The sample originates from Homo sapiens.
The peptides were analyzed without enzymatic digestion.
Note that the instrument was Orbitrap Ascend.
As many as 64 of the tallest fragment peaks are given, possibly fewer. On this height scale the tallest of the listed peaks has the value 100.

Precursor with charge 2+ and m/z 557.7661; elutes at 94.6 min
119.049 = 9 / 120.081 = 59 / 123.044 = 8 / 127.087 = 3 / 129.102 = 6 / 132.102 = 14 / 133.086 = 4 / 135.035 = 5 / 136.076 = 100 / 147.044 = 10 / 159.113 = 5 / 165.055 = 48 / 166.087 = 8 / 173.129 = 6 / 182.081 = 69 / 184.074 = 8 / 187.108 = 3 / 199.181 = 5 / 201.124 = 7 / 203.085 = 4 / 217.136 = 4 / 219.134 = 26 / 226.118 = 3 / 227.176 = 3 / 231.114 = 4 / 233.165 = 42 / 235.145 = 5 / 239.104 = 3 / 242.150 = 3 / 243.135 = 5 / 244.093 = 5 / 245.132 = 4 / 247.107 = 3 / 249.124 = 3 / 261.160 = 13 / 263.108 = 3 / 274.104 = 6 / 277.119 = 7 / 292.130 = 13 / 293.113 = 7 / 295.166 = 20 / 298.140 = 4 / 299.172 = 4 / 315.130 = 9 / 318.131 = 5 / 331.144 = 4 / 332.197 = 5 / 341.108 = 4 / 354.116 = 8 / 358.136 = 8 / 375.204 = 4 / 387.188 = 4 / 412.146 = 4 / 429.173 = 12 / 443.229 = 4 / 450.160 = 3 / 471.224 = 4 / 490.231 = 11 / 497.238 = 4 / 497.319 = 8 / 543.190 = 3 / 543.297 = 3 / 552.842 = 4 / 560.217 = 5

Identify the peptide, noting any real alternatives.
{"FLNDQAMLY": "firm"}

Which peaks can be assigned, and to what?
120.081: immonium F
136.076: immonium Y
182.081: y1
203.085: int. AM
217.136: int. ML-CO
233.165: a2
244.093: int. DQ
245.132: int. ML
261.160: b2
295.166: y2
315.130: int. DQA
331.144: int. QAM
358.136: int. NDQ
375.204: b3
429.173: int. NDQA
471.224: int. LNDQ
490.231: b4

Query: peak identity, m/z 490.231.
It is b4 at m/z 490.231: the first 4 residues (FLND), charge 1+.

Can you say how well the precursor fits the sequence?
Theoretical m/z = 557.7655, thus error = +1.0 ppm.

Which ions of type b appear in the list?
b2, b3 and b4.